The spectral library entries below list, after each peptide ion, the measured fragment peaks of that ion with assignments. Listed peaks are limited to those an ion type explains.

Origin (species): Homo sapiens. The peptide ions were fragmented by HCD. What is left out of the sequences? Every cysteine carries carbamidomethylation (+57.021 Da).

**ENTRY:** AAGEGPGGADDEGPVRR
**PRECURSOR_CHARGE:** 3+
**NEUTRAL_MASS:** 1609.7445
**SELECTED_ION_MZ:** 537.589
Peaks
(143.081 17.0) = b2
(155.082 5.7) = int(GP)
(159.076 5.3) = int(GE-CO)
(175.119 16.5) = y1
(187.071 17.0) = int(GE)
(200.102 13.4) = b3
(244.092 14.0) = int(GEG)
(292.684 5.1) = y5²⁺
(301.114 18.3) = int(GGAD)
(301.150 6.8) = a4
(329.145 5.2) = b4
(357.206 11.4) = y6²⁺
(414.718 12.7) = y7²⁺
(472.231 6.1) = y8²⁺
(507.752 7.2) = y9²⁺
(564.772 27.2) = y11²⁺
(584.362 4.4) = y5
(604.790 4.2) = y12-NH3²⁺
(613.298 75.0) = y12²⁺
(632.806 5.4) = y13-H2O²⁺
(633.303 6.5) = y13-NH3²⁺
(641.809 100.0) = y13²⁺
(697.332 6.9) = y14-H2O²⁺
(706.330 14.4) = y14²⁺
(713.405 11.0) = y6
(726.332 5.3) = y15-NH3²⁺
(734.841 86.6) = y15²⁺
(770.365 8.7) = y16²⁺
(828.432 5.7) = y7
END
How sure: firm

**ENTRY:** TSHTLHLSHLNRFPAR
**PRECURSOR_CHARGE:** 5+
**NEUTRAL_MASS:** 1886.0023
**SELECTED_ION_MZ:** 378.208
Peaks
(60.045 3.7) = imm. S
(70.065 14.3) = imm. P
(74.060 24.4) = a1
(86.096 100.0) = imm. L/I
(87.055 4.7) = imm. N
(110.071 35.6) = imm. H
(120.080 16.6) = imm. F
(161.091 3.9) = a2
(173.128 6.1) = int(LS-CO)
(175.117 4.9) = y1
(187.144 5.9) = int(TL-CO)
(201.122 9.2) = int(LS)
(215.137 3.2) = int(TL)
(225.097 7.0) = int(SH)
(245.129 3.5) = int(FP)
(337.523 4.0) = y8³⁺
(340.589 3.1) = y14⁵⁺
(374.604 3.1) = prec-H2O⁵⁺
(380.711 5.5) = y6²⁺
(437.253 9.2) = y7²⁺
(449.915 8.8) = y11³⁺
(505.781 4.8) = y8²⁺
(506.282 5.8) = y8²⁺ iso1
(521.293 5.3) = y13³⁺
(549.298 17.0) = y9²⁺
(605.840 7.6) = y10²⁺
END
How sure: firm

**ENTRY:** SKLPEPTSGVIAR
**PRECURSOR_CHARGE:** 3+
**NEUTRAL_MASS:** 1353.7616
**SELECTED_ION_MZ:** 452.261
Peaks
(175.119 38.2) = y1
(185.165 46.5) = int(VI-CO)
(199.108 41.4) = b2-NH3
(211.144 6.3) = int(LP)
(213.159 5.4) = int(VI)
(216.134 30.0) = b2
(227.103 35.1) = int(PE)
(229.129 5.2) = y2-NH3
(244.129 5.0) = int(SGV)
(246.156 19.1) = y2
(270.182 6.8) = int(GVI)
(311.208 25.7) = b3-H2O
(324.155 4.8) = int(PEP)
(329.218 25.9) = b3
(340.188 6.6) = int(LPE)
(359.240 68.8) = y3
(391.728 11.6) = y8-H2O²⁺
(400.735 18.5) = y8²⁺
(426.270 5.8) = b4
(458.307 20.1) = y4
(468.281 5.3) = int(KLPE)
(504.776 13.9) = y10-H2O²⁺
(515.330 60.7) = y5
(537.307 4.9) = b5-H2O
(555.315 30.6) = b5
(561.320 14.8) = y11-H2O²⁺
(602.361 100.0) = y6
(703.416 32.8) = y7
(782.448 36.5) = y8-H2O
(800.468 22.6) = y8
(897.464 6.2) = b9
(911.491 5.0) = y9-H2O
END
How sure: firm

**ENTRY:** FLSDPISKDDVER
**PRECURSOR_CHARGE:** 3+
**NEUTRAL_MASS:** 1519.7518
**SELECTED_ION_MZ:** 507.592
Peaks
(120.081 100.0) = imm. F
(158.092 1.1) = y1-NH3
(173.128 1.3) = int(LS-CO)
(175.071 1.3) = int(SD-CO)
(175.119 14.2) = y1
(183.149 37.4) = int(PI-CO)
(201.123 4.2) = int(LS)
(203.067 2.2) = int(SD)
(211.144 12.5) = int(PI)
(213.087 2.1) = int(DP)
(216.134 5.3) = int(SK)
(233.165 64.3) = a2
(261.160 10.3) = b2
(280.165 1.5) = int(PIS-H2O)
(282.109 1.1) = int(SDP-H2O)
(298.176 5.3) = int(PIS)
(300.119 9.1) = int(SDP)
(304.162 2.0) = y2
(326.171 1.2) = int(DPI)
(381.191 1.1) = y6²⁺
(403.230 17.6) = y3
(413.202 2.7) = int(LSDP)
(424.709 7.6) = y7²⁺
(426.271 1.6) = int(PISK)
(446.188 1.3) = int(SKDD)
(481.252 3.6) = y8²⁺
(518.257 14.0) = y4
(520.773 3.1) = y9-H2O²⁺
(529.778 60.5) = y9²⁺
(587.287 2.9) = y10²⁺
(630.807 11.2) = y11²⁺
(633.284 21.4) = y5
(656.323 3.1) = int(PISKDD)
(678.339 1.4) = y12-H2O²⁺
(687.348 3.2) = y12²⁺
(687.851 4.6) = y12²⁺ iso1
(761.380 11.2) = y6
(830.398 3.9) = y7-H2O
(848.411 62.3) = y7
(961.497 8.1) = y8
(1058.548 7.3) = y9
END
How sure: firm

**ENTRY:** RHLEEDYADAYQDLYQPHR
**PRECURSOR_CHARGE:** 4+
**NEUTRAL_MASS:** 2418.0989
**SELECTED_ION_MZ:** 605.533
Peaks
(136.076 100.0) = imm. Y
(175.119 18.0) = y1
(235.122 10.7) = int(PH)
(244.092 8.1) = int(QD)
(268.651 10.3) = b4²⁺
(292.130 11.8) = int(YQ)
(294.168 12.8) = b2
(333.172 9.9) = b5²⁺
(350.135 8.5) = int(DYA)
(390.686 44.8) = b6²⁺
(407.159 8.4) = int(YQD)
(407.255 11.0) = b3
(409.231 73.5) = y3
(472.218 11.9) = b7²⁺
(507.736 8.6) = b8²⁺
(519.280 5.9) = y4-H2O
(536.295 12.1) = b4
(537.292 28.3) = y4
(556.245 6.1) = b9-H2O²⁺
(565.250 42.6) = b9²⁺
(600.769 18.2) = b10²⁺
(610.298 9.1) = y9²⁺
(645.823 8.1) = y10²⁺
(665.341 9.5) = b5
(700.354 43.4) = y5
(703.329 11.0) = y11²⁺
(738.848 7.9) = y12²⁺
(780.365 63.5) = b6
(803.841 11.0) = b13²⁺
(813.439 17.0) = y6
(928.466 31.1) = y7
(943.427 16.2) = b7
(1014.469 6.4) = b8
(1039.499 6.9) = y8-NH3
(1056.525 15.1) = y8
(1129.493 8.4) = b9
(1200.527 11.3) = b10
END
How sure: firm